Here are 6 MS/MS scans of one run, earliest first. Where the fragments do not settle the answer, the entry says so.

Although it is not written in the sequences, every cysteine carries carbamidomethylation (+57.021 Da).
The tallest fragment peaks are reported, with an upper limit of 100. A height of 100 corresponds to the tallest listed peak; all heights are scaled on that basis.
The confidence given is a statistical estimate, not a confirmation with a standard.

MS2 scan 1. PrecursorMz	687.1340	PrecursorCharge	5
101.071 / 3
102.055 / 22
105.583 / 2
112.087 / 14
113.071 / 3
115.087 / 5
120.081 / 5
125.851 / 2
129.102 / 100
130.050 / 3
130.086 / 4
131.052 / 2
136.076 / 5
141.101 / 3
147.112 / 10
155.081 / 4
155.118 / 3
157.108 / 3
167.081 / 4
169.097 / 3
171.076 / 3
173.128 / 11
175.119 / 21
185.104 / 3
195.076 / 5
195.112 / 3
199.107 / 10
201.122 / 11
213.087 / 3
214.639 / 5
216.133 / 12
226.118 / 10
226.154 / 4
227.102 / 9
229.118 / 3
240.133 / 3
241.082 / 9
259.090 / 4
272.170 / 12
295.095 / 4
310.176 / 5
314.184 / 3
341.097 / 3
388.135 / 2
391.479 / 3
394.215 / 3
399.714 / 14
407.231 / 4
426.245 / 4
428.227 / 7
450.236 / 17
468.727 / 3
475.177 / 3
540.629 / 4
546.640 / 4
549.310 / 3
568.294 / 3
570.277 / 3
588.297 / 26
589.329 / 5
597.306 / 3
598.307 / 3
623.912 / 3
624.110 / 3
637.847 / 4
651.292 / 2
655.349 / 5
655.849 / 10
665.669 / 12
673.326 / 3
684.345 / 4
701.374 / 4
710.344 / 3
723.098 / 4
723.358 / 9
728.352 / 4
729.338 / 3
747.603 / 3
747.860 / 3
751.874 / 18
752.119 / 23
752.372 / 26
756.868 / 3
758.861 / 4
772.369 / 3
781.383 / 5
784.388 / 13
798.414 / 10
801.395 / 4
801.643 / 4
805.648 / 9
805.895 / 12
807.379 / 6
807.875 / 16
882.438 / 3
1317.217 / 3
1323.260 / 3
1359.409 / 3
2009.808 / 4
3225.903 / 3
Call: LSKDLDRPESQS[Phospho]PKRPPEDFETPSGERPR as its M+1 isotope - 65%; or LSKDLDRPES[Phospho]QSPKRPPEDFETPSGERPR as its M+1 isotope - 20%
Same sequence; the site is what is uncertain.
Ion assignments (top candidate):
| m/z | ion |
|---|---|
| 175.119 | y1 |
| 272.170 | y2 |
| 214.639 | y3++ |
| 701.374 | y6 |
| 798.414 | y7 |
| 399.714 | y7++ |
| 450.236 | y8++ |
| 588.297 | y10++ |
| 758.861 | y13++ |
| 807.379 | y14++ |
| 665.669 | y17+++ |
| 201.122 | b2 |
| 157.108 | y1-H2O |
| 597.306 | y5-NH3 |
| 684.345 | y6-NH3 |
| 781.383 | y7-NH3 |
| 882.438 | y8-NH3 |
| 173.128 | a2 |
| 101.071 | immonium Q |
| 102.055 | immonium E |
| 112.087 | immonium R-NH3 |
| 120.081 | immonium F |
| 598.307 | y5-NH3 iso1 |
| 807.875 | y14++ iso1 |

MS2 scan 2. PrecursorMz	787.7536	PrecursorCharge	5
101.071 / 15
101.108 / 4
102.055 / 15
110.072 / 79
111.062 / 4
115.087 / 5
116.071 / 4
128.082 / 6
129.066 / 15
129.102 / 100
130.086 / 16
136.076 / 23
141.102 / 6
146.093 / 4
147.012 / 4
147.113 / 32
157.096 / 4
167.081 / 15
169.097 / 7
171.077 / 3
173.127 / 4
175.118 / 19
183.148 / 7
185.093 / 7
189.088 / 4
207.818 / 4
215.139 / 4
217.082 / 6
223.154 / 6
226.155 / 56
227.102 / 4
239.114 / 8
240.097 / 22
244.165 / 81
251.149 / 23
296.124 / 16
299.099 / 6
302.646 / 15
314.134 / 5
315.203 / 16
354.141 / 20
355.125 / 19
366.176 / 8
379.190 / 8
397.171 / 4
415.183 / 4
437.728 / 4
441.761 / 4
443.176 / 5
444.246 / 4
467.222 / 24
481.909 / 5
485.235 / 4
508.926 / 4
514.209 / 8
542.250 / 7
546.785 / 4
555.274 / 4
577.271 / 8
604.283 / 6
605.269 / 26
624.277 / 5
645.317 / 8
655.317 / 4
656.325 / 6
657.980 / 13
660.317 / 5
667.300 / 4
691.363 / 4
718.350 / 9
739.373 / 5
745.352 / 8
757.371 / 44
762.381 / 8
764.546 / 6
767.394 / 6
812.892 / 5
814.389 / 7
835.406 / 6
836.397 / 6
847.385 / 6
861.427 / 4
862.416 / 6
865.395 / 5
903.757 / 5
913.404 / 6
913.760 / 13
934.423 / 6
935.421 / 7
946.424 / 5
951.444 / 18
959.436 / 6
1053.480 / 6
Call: QQDLHLESPQRQPEYS[Phospho]PES[Phospho]PRCQPKPSEEAPK as its M+2 isotope - 55%; or QQDLHLESPQRQPEY[Phospho]SPES[Phospho]PRCQPKPSEEAPK as its M+2 isotope - 25%; or QQDLHLESPQRQPEY[Phospho]S[Phospho]PESPRCQPKPSEEAPK as its M+2 isotope - 10%
Same sequence; the site is what is uncertain.
Ion assignments (top candidate):
| m/z | ion |
|---|---|
| 147.113 | y1 |
| 244.165 | y2 |
| 315.203 | y3 |
| 444.246 | y4 |
| 660.317 | y6 |
| 757.371 | y7 |
| 379.190 | y7++ |
| 762.381 | y13++ |
| 485.235 | b4 |
| 951.444 | b8 |
| 129.102 | y1-H2O |
| 130.086 | y1-NH3 |
| 226.155 | y2-H2O |
| 555.274 | y5-H2O |
| 546.785 | y10-H2O++ |
| 861.427 | y15-H3PO4++ |
| 239.114 | b2-H2O |
| 240.097 | b2-NH3 |
| 354.141 | b3-H2O |
| 355.125 | b3-NH3 |
| 467.222 | b4-H2O |
| 604.283 | b5-H2O |
| 605.269 | b5-NH3 |
| 302.646 | b5-H2O++ |
| 718.350 | b6-NH3 |
| 847.385 | b7-NH3 |
| 934.423 | b8-NH3 |
| 835.406 | b14-NH3++ |
| 101.071 | a1 |
| 141.102 | int AP-CO |
| 157.096 | int SP-CO |
| 167.081 | int SP-H2O |
| 169.097 | int AP |
| 185.093 | int SP |
| 189.088 | int ES-CO |
| 217.082 | int ES |
| 223.154 | int LH-CO |
| 227.102 | int PE |
| 251.149 | int LH |
| 296.124 | int ESP-H2O |
| 314.134 | int ESP |
| 366.176 | int DLH |
| 443.176 | int PSEE |
| 542.250 | int PRCQ |
| 767.394 | int PRCQPK |
| 101.108 | immonium K |
| 102.055 | immonium E |
| 110.072 | immonium H |
| 136.076 | immonium Y |
| 935.421 | b8-NH3 iso1 |

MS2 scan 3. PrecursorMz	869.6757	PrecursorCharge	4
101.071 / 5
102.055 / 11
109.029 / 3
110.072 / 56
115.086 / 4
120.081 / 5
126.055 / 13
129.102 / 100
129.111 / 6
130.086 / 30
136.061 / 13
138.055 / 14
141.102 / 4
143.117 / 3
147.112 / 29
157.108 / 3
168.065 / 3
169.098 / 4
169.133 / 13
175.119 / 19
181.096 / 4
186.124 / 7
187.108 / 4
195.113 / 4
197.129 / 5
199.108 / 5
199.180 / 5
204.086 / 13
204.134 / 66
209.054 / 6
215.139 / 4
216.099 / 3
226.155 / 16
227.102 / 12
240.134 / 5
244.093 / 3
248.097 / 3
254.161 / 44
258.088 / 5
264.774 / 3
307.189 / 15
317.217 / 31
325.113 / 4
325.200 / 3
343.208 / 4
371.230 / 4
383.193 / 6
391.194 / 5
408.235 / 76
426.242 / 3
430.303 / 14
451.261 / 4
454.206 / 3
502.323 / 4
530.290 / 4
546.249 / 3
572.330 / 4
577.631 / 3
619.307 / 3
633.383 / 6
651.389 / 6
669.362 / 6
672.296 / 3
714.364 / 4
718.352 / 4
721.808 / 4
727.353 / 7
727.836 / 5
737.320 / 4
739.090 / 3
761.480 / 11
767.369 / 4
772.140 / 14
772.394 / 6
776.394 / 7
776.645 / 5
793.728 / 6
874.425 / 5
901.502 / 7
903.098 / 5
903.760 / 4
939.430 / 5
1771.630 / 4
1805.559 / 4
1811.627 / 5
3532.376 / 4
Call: RPAT[Phospho]PKKPVGEVHSQFSTGHANS[Phospho]PCTIIIGK as its M+1 isotope - 40%; or RPAT[Phospho]PKKPVGEVHSQFS[Phospho]TGHANSPCTIIIGK as its M+1 isotope - 15%; or RPAT[Phospho]PKKPVGEVHS[Phospho]QFSTGHANSPCTIIIGK as its M+1 isotope - 15%; or RPAT[Phospho]PKKPVGEVHSQFST[Phospho]GHANSPCTIIIGK as its M+1 isotope - 5%
Same sequence; the site is what is uncertain.
Ion assignments (top candidate):
| m/z | ion |
|---|---|
| 147.112 | y1 |
| 204.134 | y2 |
| 317.217 | y3 |
| 430.303 | y4 |
| 451.261 | y8++ |
| 254.161 | b2 |
| 325.200 | b3 |
| 129.102 | y1-H2O |
| 130.086 | y1-NH3 |
| 186.124 | y2-H2O |
| 187.108 | y2-NH3 |
| 307.189 | b3-H2O |
| 408.235 | b4-H3PO4 |
| 633.383 | b6-H3PO4 |
| 761.480 | b7-H3PO4 |
| 572.330 | b11-H3PO4++ |
| 129.111 | a1 |
| 141.102 | int PA-CO |
| 169.098 | int PA |
| 169.133 | int PV-CO |
| 197.129 | int PV |
| 215.139 | int TI |
| 216.099 | int SQ |
| 226.155 | int PK |
| 258.088 | int PC |
| 383.193 | int PVGE |
| 101.071 | immonium Q |
| 102.055 | immonium E |
| 110.072 | immonium H |
| 120.081 | immonium F |

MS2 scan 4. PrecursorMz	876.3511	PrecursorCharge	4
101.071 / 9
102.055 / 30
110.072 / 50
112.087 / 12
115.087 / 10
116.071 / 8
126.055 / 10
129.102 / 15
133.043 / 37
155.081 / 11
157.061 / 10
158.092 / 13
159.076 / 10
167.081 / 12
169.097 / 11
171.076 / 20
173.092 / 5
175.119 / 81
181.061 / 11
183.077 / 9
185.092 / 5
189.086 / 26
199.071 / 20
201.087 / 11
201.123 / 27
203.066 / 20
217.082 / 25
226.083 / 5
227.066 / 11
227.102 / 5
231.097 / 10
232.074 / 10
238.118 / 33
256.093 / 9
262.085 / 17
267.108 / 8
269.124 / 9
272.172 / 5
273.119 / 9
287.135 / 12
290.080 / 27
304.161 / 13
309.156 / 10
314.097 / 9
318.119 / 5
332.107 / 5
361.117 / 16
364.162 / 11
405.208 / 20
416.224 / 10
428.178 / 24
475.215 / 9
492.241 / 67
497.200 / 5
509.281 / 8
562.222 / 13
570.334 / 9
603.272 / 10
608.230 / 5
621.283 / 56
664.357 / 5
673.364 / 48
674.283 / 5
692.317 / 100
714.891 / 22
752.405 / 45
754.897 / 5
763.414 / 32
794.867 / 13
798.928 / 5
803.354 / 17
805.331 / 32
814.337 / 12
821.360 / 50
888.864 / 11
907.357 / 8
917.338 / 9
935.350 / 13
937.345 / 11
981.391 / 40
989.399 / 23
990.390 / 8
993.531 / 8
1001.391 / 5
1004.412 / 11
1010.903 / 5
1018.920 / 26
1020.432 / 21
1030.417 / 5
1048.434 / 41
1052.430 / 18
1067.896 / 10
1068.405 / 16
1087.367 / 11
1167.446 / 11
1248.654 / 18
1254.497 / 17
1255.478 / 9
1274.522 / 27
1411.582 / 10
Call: SEDADRCTLPEHES[Phospho]PSQDISDACEAESTER as its M+1 isotope - 85%; or SEDADRCTLPEHESPS[Phospho]QDISDACEAESTER as its M+1 isotope - 10%
Same sequence; the site is what is uncertain.
Calculated monoisotopic mass: 3500.3617 Da; Bond coverage: 18 of 29
Ion assignments (top candidate):
| m/z | ion |
|---|---|
| 175.119 | y1 |
| 304.161 | y2 |
| 405.208 | y3 |
| 492.241 | y4 |
| 621.283 | y5 |
| 692.317 | y6 |
| 821.360 | y7 |
| 981.391 | y8 |
| 1052.430 | y9 |
| 1167.446 | y10 |
| 1254.497 | y11 |
| 217.082 | b2 |
| 332.107 | b3 |
| 935.350 | b8 |
| 1048.434 | b9 |
| 1274.522 | b11 |
| 1411.582 | b12 |
| 1067.896 | b18++ |
| 937.345 | b24+++ |
| 158.092 | y1-NH3 |
| 287.135 | y2-NH3 |
| 475.215 | y4-NH3 |
| 603.272 | y5-H2O |
| 803.354 | y7-H2O |
| 888.864 | y16-H2O++ |
| 199.071 | b2-H2O |
| 314.097 | b3-H2O |
| 917.338 | b8-H2O |
| 1030.417 | b9-H2O |
| 805.331 | b14-H3PO4++ |
| 1001.391 | b17-H2O++ |
| 1018.920 | b18-H3PO4++ |
| 189.086 | a2 |
| 907.357 | a8 |
| 1020.432 | a9 |
| 167.081 | int PS-H2O |
| 173.092 | int EA-CO |
| 183.077 | int EA-H2O |
| 185.092 | int PS |
| 201.087 | int EA |
| 201.123 | int IS |
| 203.066 | int SD |
| 227.102 | int PE |
| 231.097 | int TE |
| 232.074 | int AC |
| 262.085 | int CT |
| 267.108 | int EH |
| 290.080 | int CE |
| 361.117 | int ACE |
| 364.162 | int PEH |
| 428.178 | int PSQD |
| 101.071 | immonium Q |
| 102.055 | immonium E |
| 110.072 | immonium H |
| 112.087 | immonium R-NH3 |
| 133.043 | immonium C(cam) |
| 1068.405 | b18++ iso1 |

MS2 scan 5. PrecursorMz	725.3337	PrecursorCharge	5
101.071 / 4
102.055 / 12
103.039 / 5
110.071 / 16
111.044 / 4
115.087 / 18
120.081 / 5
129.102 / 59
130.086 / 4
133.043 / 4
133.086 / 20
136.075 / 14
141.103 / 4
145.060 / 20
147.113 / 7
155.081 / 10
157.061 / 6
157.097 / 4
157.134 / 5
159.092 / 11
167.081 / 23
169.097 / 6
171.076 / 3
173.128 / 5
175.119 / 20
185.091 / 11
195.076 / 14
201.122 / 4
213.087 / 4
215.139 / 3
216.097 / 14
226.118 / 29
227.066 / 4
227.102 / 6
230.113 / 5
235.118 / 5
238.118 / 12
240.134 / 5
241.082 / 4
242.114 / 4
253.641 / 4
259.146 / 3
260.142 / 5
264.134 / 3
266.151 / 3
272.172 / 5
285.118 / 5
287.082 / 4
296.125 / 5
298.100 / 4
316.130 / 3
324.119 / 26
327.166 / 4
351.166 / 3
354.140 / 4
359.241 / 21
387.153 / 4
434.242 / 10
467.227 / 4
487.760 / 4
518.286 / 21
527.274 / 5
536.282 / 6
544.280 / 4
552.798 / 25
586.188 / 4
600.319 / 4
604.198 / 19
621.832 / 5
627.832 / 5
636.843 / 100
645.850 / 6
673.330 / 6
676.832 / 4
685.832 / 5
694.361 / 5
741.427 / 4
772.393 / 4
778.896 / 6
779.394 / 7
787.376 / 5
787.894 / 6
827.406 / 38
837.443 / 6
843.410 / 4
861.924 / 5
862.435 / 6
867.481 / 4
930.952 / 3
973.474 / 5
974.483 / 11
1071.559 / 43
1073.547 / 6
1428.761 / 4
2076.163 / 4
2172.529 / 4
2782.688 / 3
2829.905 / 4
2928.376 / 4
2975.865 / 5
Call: KTQPSMVSNPGSCSDPQPS[Phospho]PEMKPHSYLDAIR as its M+1 isotope - 90%
Calculated monoisotopic mass: 3620.6099 Da; Bond coverage: 10 of 31
Ion assignments:
| m/z | ion |
|---|---|
| 175.119 | y1 |
| 359.241 | y3 |
| 837.443 | y7 |
| 487.760 | y8++ |
| 1071.559 | y9 |
| 536.282 | y9++ |
| 600.319 | y10++ |
| 778.896 | y13++ |
| 673.330 | b6 |
| 772.393 | b7 |
| 973.474 | b9 |
| 527.274 | y9-H2O++ |
| 861.924 | y15-H3PO4++ |
| 974.483 | y17-H3PO4++ |
| 101.071 | immonium Q |
| 102.055 | immonium E |
| 110.071 | immonium H |
| 133.043 | immonium C(cam) |
| 136.075 | immonium Y |
| 779.394 | y13++ iso1 |

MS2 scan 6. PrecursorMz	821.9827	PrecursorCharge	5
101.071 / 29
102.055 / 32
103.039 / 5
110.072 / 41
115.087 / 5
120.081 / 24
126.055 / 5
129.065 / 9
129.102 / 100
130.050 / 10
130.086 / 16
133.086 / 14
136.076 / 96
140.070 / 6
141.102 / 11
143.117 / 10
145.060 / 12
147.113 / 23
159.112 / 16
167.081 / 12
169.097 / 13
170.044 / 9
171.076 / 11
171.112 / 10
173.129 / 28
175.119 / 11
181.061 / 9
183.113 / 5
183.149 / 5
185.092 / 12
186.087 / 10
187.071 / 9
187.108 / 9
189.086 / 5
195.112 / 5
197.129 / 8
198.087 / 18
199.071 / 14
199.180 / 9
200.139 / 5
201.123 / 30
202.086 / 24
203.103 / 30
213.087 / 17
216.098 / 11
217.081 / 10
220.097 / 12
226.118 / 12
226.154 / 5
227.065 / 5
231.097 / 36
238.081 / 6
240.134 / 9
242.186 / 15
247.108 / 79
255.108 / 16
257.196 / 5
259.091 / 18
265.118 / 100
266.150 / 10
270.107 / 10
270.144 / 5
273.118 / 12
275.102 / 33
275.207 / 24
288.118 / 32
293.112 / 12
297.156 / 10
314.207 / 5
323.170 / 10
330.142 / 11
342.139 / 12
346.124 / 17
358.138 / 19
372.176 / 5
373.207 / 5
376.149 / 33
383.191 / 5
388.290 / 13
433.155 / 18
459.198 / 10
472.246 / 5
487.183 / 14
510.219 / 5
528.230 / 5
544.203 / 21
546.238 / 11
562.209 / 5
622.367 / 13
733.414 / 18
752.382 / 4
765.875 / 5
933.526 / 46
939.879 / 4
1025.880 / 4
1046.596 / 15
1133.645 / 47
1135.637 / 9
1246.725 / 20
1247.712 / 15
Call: EYTEGLTEAKEDDDGDHSSLQSGQS[Phospho]VISLLSSEELKK as its M+1 isotope - 20%; or EYTEGLT[Phospho]EAKEDDDGDHSSLQSGQSVISLLSSEELKK as its M+1 isotope - 15%; or EYTEGLTEAKEDDDGDHSSLQS[Phospho]GQSVISLLSSEELKK as its M+1 isotope - 15%; or EYTEGLTEAKEDDDGDHSS[Phospho]LQSGQSVISLLSSEELKK as its M+1 isotope - 15%
Same sequence; the site is what is uncertain.
Ion assignments (top candidate):
| m/z | ion |
|---|---|
| 147.113 | y1 |
| 275.207 | y2 |
| 388.290 | y3 |
| 733.414 | y6 |
| 933.526 | y8 |
| 1046.596 | y9 |
| 1133.645 | y10 |
| 1246.725 | y11 |
| 293.112 | b2 |
| 129.102 | y1-H2O |
| 130.086 | y1-NH3 |
| 257.196 | y2-H2O |
| 275.102 | b2-H2O |
| 376.149 | b3-H2O |
| 562.209 | b5-H2O |
| 102.055 | a1 |
| 265.118 | a2 |
| 255.108 | int QSG-H2O |
| 270.107 | int TEG-H2O |
| 273.118 | int QSG |
| 288.118 | int TEG |
| 314.207 | int ISL |
| 346.124 | int SEE |
| 372.176 | int EEL |
| 433.155 | int SSEE |
| 101.071 | immonium Q |
| 110.072 | immonium H |
| 136.076 | immonium Y |

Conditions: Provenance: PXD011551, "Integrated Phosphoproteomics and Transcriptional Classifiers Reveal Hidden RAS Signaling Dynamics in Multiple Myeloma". Sample origin: Homo sapiens. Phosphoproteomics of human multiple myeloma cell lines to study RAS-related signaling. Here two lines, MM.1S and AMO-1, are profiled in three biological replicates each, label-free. Conditions of this sample: health: multiple myeloma; strain: MM.1S; extract: phosphopeptide enrichment (Fe3+-IMAC). Proteolytic enzyme: trypsin. Note that the data were acquired on Q Exactive Plus with HCD fragmentation.